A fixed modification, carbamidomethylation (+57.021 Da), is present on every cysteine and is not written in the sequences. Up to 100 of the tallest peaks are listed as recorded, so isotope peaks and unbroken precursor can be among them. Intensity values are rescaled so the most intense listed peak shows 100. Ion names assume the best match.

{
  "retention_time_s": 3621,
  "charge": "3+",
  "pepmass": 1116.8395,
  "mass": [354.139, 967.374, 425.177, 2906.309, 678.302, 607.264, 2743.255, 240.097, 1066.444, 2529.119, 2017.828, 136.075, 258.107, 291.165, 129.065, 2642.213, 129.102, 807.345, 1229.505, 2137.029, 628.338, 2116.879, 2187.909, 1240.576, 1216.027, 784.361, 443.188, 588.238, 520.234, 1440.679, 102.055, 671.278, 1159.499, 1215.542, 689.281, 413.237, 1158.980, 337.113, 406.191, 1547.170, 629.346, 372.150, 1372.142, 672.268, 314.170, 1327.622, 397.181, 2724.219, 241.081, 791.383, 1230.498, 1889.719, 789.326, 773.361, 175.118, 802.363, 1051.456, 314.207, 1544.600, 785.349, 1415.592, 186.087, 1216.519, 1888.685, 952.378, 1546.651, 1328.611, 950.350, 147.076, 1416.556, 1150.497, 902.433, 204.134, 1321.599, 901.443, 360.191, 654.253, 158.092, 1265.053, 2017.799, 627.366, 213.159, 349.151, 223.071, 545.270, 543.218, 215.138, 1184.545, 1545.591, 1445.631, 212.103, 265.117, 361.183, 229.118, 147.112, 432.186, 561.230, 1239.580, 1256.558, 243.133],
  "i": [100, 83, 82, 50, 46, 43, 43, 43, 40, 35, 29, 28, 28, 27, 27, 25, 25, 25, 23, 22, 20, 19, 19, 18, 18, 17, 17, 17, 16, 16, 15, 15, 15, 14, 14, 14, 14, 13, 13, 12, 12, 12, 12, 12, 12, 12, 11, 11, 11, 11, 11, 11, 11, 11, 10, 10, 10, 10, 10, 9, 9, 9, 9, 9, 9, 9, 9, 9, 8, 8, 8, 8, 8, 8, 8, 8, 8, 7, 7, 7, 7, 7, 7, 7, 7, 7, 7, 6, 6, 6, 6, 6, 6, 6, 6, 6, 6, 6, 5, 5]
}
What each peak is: 102.055 is a1, 129.102 is y1-18, 136.075 is Imm-Y, 147.112 is y1, 158.092 is internal NA-28, 186.087 is internal NA, 204.134 is y2, 213.159 is internal LV, 215.138 is internal TL, 240.097 is b2-18, 241.081 is b2-17, 243.133 is internal IE, 258.107 is b2, 265.117 is internal YT, 291.165 is y3, 314.170 is internal IEA, 314.207 is internal TLV, 349.151 is internal NAY, 354.139 is b3-18, 372.150 is b3, 406.191 is y4, 413.237 is internal VIEA, 425.177 is b4-18, 443.188 is b4, 520.234 is y5, 588.238 is b5-18, 607.264 is y6, 678.302 is y7, 689.281 is b6-18, 789.326 is y8-18, 802.363 is b7-18, 807.345 is y8, 901.443 is b8-18, 902.433 is b8-17, 950.350 is y9-17, 967.374 is y9, 1066.444 is y10, 1158.980 is y21^2+, 1215.542 is y22^2+, 1229.505 is y11, 1230.498 is y11 isotope, 1256.558 is y23-17^2+, 1265.053 is y23^2+, 1321.599 is y24^2+, 1372.142 is y25^2+, 1544.600 is y14, 1545.591 is y14 isotope, 1889.719 is y17, 2017.828 is y18, 2116.879 is y19, 2187.909 is y20, 2529.119 is y23, 2642.213 is y24, 2724.219 is b24-18, 2743.255 is y25, 2906.309 is y26
Top hit: EQNAYTLVIEAVKTEDEGEYVCEASNDSGK
P(correct): 99%
Lower-ranked matches: none
Calculated monoisotopic mass: 3347.4987 Da; Precursor error: -0.6 ppm; Intensity explained: 72%; Bond coverage: 24 of 29; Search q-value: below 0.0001; Residues the ladder does not order: E1-Q2, T14-D16, E17-E19

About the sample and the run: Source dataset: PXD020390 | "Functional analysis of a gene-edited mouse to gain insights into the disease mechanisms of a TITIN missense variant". Taxon: Mus musculus. The sample: material: heart. Proteins were subjected to digestion with trypsin. MS instrument: Q Exactive.